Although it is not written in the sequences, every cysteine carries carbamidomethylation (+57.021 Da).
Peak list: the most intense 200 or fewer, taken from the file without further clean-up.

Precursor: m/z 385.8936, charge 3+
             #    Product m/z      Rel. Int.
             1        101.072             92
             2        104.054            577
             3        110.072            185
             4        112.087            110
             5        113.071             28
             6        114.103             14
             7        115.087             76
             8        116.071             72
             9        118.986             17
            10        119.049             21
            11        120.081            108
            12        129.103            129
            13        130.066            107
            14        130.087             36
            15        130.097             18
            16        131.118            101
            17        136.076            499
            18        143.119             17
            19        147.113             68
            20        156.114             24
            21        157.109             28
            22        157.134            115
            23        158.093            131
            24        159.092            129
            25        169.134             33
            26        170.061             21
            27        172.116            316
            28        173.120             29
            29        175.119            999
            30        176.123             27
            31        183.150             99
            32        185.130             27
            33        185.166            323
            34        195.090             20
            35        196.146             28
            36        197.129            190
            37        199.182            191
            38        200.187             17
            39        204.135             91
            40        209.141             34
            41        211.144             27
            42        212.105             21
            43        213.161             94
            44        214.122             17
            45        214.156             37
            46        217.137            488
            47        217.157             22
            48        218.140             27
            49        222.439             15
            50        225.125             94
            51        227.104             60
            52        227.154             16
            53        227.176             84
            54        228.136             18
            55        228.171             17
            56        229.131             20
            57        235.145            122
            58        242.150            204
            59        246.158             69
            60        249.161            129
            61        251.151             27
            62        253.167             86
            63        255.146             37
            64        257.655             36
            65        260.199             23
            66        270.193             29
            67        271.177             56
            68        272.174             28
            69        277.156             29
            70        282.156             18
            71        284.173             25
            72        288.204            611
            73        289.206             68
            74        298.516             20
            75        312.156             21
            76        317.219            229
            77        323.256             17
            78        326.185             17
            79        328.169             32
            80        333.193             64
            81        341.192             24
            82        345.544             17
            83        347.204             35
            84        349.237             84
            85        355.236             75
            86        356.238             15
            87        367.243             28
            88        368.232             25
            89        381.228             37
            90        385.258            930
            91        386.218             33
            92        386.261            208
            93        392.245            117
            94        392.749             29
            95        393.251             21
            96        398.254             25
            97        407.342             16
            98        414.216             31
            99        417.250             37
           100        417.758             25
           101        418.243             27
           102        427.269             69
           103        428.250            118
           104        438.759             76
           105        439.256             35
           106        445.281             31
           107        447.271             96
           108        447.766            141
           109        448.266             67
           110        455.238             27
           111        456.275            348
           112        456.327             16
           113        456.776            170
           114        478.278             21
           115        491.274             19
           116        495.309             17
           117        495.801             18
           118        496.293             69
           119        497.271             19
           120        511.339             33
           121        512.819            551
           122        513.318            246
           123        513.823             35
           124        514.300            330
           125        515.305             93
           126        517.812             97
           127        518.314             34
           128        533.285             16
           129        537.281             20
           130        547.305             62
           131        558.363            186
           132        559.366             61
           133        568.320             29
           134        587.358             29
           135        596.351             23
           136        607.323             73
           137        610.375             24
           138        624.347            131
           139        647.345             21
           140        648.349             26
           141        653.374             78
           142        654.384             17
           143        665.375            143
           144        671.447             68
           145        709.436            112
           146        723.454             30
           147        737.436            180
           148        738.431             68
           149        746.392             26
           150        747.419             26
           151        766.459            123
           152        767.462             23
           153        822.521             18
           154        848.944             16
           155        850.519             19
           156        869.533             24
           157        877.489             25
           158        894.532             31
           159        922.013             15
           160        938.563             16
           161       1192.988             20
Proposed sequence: MLQLRPELR
Confidence: 99%
Monoisotopic mass: 1154.6594 Da
Bonds covered: 7 of 8
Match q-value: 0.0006
Protein: Negative regulator of the PHO system (mdk-1, Q7RVR4)
Position in protein: 272-280
Protein's organism: Neurospora crassa
Observed mass: 1154.659 Da
Order not shown by the fragments: L4-R5
Marked peaks: 101.072 (imm Q), 104.054 (imm M), 112.087 (imm R-NH3), 157.109 (y1-H2O), 158.093 (y1-NH3), 175.119 (y1), 176.123 (y1 isotope), 214.156 (int. LQ-CO), 217.137 (a2), 218.140 (a2 isotope), 227.104 (int. PE), 242.150 (int. LQ), 257.655 (y4++), 270.193 (y2-H2O), 271.177 (y2-NH3), 288.204 (y2), 289.206 (y2 isotope), 355.236 (int. LQL), 356.238 (int. LQL isotope), 392.245 (y6++), 392.749 (y6++ isotope), 393.251 (y6++ 2nd isotope), 398.254 (int. QLR), 417.250 (y3), 447.271 (y7-H2O++), 447.766 (y7-NH3++), 448.266 (y7-NH3++ isotope), 456.275 (y7++), 456.776 (y7++ isotope), 491.274 (b8++), 495.309 (int. QLRP), 496.293 (y4-H2O), 497.271 (y4-NH3), 511.339 (int. LQLR), 512.819 (y8++), 513.318 (y8++ isotope), 513.823 (y8++ 2nd isotope), 514.300 (y4), 515.305 (y4 isotope), 653.374 (y5-NH3), 766.459 (y6-NH3), 767.462 (y6-NH3 isotope), 894.532 (y7-NH3)

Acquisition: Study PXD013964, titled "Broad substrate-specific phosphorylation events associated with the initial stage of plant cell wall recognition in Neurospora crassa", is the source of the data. This sample is of Neurospora crassa origin. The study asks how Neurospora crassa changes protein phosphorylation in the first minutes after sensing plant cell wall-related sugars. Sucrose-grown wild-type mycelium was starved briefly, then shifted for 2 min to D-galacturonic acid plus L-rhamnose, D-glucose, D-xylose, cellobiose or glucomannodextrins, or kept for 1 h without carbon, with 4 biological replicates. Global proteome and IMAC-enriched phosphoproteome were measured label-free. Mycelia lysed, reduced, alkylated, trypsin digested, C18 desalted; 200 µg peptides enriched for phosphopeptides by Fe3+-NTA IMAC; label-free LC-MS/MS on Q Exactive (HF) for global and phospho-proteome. Protein digestion was performed with trypsin.